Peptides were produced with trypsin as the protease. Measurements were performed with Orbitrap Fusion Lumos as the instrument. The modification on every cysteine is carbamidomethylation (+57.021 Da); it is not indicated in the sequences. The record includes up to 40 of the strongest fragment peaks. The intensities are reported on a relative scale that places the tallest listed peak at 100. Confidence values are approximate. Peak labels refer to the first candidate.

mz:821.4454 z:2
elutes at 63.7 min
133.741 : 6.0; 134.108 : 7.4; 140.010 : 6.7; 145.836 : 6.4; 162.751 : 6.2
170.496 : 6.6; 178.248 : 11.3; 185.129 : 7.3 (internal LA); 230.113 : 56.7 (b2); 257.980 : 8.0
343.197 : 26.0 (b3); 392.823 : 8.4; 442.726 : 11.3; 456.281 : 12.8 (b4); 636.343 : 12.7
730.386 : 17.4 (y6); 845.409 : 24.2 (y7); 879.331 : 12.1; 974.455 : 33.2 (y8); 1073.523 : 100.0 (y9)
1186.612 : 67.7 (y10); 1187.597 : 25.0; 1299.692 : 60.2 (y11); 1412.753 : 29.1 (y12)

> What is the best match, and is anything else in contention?
TQILIVEDEQNLAR (0.99)

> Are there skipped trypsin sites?
None present.